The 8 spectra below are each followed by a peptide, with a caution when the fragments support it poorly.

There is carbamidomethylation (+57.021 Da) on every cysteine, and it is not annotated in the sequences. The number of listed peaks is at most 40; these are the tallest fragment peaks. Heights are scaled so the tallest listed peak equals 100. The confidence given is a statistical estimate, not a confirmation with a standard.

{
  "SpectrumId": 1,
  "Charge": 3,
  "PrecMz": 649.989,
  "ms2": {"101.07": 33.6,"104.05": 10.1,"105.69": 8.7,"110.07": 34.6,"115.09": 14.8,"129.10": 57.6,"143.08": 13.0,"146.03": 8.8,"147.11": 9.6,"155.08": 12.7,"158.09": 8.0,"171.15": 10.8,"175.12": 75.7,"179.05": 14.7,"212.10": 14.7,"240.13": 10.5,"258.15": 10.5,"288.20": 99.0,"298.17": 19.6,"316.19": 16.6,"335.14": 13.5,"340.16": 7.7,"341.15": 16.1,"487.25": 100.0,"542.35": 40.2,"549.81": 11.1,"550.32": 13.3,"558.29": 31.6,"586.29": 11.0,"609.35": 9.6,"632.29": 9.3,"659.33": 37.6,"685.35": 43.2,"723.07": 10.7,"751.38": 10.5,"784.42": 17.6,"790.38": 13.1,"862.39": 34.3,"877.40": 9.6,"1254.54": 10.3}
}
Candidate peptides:
1. AAEKGEVVQGTSMTAPGGEK picked at isotope +1, probability 0.98
Chemical formula: C80H135N23O31S
Theoretical neutral mass: 1945.9415 Da
Annotated peaks: y1 +K at 147.11; y5 at 487.25; y6 +A at 558.29; y7 +T at 659.33; y8 +M at 790.38; y9 +S at 877.40; b2 +AA at 143.08; b6 at 586.29; b7 +V at 685.35; b8 +V at 784.42; y1-H2O at 129.10; y2-H2O at 258.15; a2 at 115.09; int PGG at 212.10; int PGGE at 341.15; immonium Q at 101.07; immonium M at 104.05

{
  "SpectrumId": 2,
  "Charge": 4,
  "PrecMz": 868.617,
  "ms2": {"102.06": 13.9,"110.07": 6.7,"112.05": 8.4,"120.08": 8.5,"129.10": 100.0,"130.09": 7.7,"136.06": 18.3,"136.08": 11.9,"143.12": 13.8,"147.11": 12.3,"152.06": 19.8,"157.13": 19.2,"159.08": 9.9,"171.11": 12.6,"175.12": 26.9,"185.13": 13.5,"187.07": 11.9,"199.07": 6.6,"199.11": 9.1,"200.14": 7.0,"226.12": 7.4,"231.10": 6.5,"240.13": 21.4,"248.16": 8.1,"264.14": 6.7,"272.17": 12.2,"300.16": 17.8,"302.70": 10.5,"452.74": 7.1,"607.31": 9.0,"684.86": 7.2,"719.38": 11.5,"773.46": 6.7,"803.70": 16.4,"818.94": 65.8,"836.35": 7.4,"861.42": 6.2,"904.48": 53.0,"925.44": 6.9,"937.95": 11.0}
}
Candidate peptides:
1. VAKDDRS[+79.9663]DDES[+79.9663]ELEDDVTEEKPTVNGSTTK picked at isotope +2, probability 0.50
2. VAKDDRS[+79.9663]DDESELEDDVT[+79.9663]EEKPTVNGSTTK picked at isotope +2, probability 0.05
3. VAKDDRSDDES[+79.9663]ELEDDVT[+79.9663]EEKPTVNGSTTK picked at isotope +2, probability 0.05
The doubt is over which residue is modified.
Annotated peaks for the leading candidate: y1 +K at 147.11; y2 +T at 248.16; y9 at 904.48; y9++ at 452.74; y17++ at 925.44; b2 +VA at 171.11; y1-H2O at 129.10; y1-NH3 at 130.09; b4-NH3++ at 199.11; a2 at 143.12; immonium E at 102.06

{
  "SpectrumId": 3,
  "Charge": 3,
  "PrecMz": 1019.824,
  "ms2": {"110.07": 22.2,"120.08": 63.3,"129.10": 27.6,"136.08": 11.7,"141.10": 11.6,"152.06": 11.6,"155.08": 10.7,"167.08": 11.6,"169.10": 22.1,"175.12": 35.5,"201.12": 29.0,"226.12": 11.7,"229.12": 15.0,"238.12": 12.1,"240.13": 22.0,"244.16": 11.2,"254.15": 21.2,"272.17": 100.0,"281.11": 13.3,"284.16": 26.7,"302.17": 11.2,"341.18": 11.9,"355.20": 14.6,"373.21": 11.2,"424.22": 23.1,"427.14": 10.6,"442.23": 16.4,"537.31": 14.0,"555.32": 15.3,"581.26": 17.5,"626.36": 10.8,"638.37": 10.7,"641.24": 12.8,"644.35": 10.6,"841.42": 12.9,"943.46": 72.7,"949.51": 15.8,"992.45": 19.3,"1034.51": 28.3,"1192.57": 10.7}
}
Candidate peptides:
1. TSIASIASTIQPPDGVDLSAPAHETTGS[+79.9663]PR picked at isotope +1, probability 0.75
2. TSIASIASTIQPPDGVDLSAPAHET[+79.9663]TGSPR picked at isotope +1, probability 0.10
3. TSIASIASTIQPPDGVDLSAPAHETT[+79.9663]GSPR picked at isotope +1, probability 0.05
The doubt is over which residue is modified.
Annotated peaks for the leading candidate: y1 +R at 175.12; y2 +P at 272.17; y19++ at 992.45; b3 +TSI at 302.17; b4 +A at 373.21; y10-H3PO4 at 1034.51; y12-H3PO4 at 1192.57; y19-H3PO4++ at 943.46; b3-H2O at 284.16; b4-H2O at 355.20; b5-H2O at 442.23; b6-H2O at 555.32; int AP-CO at 141.10; int AP at 169.10; int SI at 201.12; int QP at 226.12; int DL at 229.12; int APA at 240.13; int PPDGVD at 581.26; immonium H at 110.07

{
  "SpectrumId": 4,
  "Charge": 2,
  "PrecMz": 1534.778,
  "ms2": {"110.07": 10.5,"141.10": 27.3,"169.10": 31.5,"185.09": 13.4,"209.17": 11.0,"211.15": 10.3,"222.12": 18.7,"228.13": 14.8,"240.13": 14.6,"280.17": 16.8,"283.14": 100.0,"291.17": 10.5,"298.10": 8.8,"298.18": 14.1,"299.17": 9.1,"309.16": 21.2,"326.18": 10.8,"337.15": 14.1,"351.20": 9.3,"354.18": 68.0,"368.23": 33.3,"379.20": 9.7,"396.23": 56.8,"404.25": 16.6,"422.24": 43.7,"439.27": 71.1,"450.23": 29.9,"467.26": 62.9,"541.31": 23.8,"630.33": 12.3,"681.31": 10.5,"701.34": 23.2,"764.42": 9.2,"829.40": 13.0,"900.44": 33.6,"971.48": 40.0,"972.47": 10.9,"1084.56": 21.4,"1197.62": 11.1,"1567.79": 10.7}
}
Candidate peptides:
1. APANLPSIFNATSTDIEQLLAAQCHIGSK picked at isotope +1, probability 0.90
Chemical formula: C133H215N37O44S
Theoretical neutral mass: 3066.5444 Da
Annotated peaks: y3 +GSK at 291.17; y4 +I at 404.25; y5 +H at 541.31; y6 +C at 701.34; y7 +Q at 829.40; y8 +A at 900.44; y9 +A at 971.48; y10 +L at 1084.56; b2 +AP at 169.10; b3 +A at 240.13; b4 +N at 354.18; b5 +L at 467.26; b8 +PSI at 764.42; b12 at 1197.62; b3-H2O at 222.12; b4-NH3 at 337.15; b5-NH3 at 450.23; a2 at 141.10; a4 at 326.18; a5 at 439.27; int PS at 185.09; int LP at 211.15; int NL at 228.13; int LPS-H2O at 280.17; int PAN at 283.14; int CH at 298.10; int LPS at 298.18; int ANL at 299.17; int PANL at 396.23; int PSIFNA at 630.33; immonium H at 110.07

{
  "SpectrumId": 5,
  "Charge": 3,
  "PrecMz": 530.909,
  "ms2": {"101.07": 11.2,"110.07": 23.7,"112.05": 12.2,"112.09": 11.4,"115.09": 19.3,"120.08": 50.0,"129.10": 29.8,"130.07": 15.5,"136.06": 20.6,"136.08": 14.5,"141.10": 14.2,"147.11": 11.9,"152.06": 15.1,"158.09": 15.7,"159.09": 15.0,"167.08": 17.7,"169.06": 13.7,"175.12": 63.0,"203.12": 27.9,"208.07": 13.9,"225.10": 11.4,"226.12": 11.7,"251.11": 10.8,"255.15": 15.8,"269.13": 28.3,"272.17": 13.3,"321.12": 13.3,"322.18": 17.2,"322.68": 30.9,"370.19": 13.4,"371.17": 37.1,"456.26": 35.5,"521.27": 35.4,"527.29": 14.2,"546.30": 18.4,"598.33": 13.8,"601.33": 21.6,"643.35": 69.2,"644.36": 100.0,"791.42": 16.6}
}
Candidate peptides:
1. AQSS[+79.9663]PTGPWAAPSPR picked at isotope +1, probability 0.40
2. AQS[+79.9663]SPTGPWAAPSPR picked at isotope +1, probability 0.35
3. AQSSPT[+79.9663]GPWAAPSPR picked at isotope +1, probability 0.15
The doubt is over which residue is modified.
Annotated peaks for the leading candidate: y1 +R at 175.12; y2 +P at 272.17; y4 +PS at 456.26; y5 +A at 527.29; y6 +A at 598.33; y1-NH3 at 158.09; y2-NH3 at 255.15; b3-H2O at 269.13; immonium Q at 101.07; immonium R-NH3 at 112.09; immonium W at 159.09

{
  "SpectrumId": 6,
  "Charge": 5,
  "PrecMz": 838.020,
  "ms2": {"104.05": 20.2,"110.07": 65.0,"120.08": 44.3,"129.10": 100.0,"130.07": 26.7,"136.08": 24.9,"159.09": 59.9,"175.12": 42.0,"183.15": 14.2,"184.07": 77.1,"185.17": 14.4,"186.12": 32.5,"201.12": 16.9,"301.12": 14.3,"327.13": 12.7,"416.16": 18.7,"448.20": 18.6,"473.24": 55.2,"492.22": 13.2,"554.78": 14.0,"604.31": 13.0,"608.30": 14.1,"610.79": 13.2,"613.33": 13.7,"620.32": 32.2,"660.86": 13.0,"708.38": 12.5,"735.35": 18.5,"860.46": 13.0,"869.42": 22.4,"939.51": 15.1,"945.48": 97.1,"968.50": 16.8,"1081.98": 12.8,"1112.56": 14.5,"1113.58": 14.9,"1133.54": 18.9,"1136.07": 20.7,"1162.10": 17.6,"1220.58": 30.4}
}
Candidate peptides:
1. GKDVNVPFHNVLPMVHPNDLVIGGWDISGMPLDKAMDR picked at isotope +2, probability 0.85
Chemical formula: C186H291N51O53S3
Theoretical neutral mass: 4183.0805 Da
Annotated peaks: y1 +R at 175.12; y4 +AMD at 492.22; y5 +K at 620.32; y6 +D at 735.35; y8 +PL at 945.48; y8++ at 473.24; y10 +GM at 1133.54; y11 +S at 1220.58; y11++ at 610.79; b2 +GK at 186.12; b6 at 613.33; b10++ at 554.78; b11++ +V at 604.31; b12++ +L at 660.86; b20++ at 1112.56; b21++ +V at 1162.10; int IS at 201.12; int PND at 327.13; int GGWD at 416.16; int PFHNVL at 708.38; immonium M at 104.05; immonium H at 110.07; immonium F at 120.08; immonium W at 159.09

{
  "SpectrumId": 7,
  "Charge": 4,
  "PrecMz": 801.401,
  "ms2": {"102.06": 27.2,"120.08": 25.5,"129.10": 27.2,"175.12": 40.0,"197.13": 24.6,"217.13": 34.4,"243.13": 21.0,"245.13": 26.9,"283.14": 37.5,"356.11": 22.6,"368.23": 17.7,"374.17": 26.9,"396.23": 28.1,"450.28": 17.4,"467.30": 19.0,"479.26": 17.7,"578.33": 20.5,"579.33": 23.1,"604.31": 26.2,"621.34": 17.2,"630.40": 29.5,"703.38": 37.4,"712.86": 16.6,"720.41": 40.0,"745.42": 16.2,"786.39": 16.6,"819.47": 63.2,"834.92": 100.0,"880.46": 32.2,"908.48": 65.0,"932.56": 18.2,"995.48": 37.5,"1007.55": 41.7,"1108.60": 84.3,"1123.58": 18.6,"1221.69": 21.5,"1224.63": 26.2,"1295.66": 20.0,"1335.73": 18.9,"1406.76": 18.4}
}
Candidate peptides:
1. QLLHEVVIEEDLDPFEATKDTAEEFKR picked at isotope +1, probability 0.99
Chemical formula: C142H221N35O49
Theoretical neutral mass: 3200.5877 Da
Annotated peaks: y1 +R at 175.12; y3 +FK at 450.28; y4 +E at 579.33; y7 +TAE at 880.46; y8 +D at 995.48; y9 +K at 1123.58; y10 +T at 1224.63; y11 +A at 1295.66; y12++ +E at 712.86; y13++ +F at 786.39; y14++ +P at 834.92; b5 at 621.34; b6 +V at 720.41; b7 +V at 819.47; b8 +I at 932.56; y3-NH3++ at 217.13; b5-NH3 at 604.31; b6-NH3 at 703.38; int IE at 243.13; int PF at 245.13; int PFE at 374.17; int LHEV at 479.26; immonium E at 102.06; immonium F at 120.08

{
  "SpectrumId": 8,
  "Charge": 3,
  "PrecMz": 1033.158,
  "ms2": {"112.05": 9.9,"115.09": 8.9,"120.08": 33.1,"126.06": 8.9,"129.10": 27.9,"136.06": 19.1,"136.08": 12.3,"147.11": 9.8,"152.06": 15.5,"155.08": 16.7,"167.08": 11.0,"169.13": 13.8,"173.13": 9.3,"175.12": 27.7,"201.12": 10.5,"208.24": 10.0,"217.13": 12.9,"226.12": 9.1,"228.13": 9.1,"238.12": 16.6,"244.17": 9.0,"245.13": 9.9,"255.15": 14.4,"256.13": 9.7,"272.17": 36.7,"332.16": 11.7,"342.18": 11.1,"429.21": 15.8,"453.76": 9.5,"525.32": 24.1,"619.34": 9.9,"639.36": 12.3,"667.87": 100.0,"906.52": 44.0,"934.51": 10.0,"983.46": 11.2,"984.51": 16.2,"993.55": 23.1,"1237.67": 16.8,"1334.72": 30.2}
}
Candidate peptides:
1. ILNRTS[+79.9663]AATMSS[+79.9663]NPGTPPFSPGLNPGVPR picked at isotope +1, probability 0.10
2. ILNRTS[+79.9663]AATMS[+79.9663]SNPGTPPFSPGLNPGVPR picked at isotope +1, probability 0.10
3. ILNRTS[+79.9663]AATMSSNPGT[+79.9663]PPFSPGLNPGVPR picked at isotope +1, probability 0.05
4. ILNRTSAATMS[+79.9663]S[+79.9663]NPGTPPFSPGLNPGVPR picked at isotope +1, probability 0.05
The doubt is over which residue is modified.
Annotated peaks for the leading candidate: y1 +R at 175.12; y2 +P at 272.17; y5 +PGV at 525.32; y6 +N at 639.36; y9 +PGL at 906.52; y9++ at 453.76; y10 +S at 993.55; y12 +PF at 1237.67; y12++ at 619.34; y13 +P at 1334.72; y13++ at 667.87; y2-NH3 at 255.15; int PG at 155.08; int PF-CO at 217.13; int LN at 228.13; int PGT-H2O at 238.12; int PF at 245.13; int PGT at 256.13; int PFS at 332.16; int PPF at 342.18; int PPFS at 429.21; immonium F at 120.08

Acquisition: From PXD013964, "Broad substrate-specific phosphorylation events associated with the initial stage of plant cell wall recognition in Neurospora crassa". The biological material was derived from Neurospora crassa. Digestion: trypsin. Recorded on Q Exactive.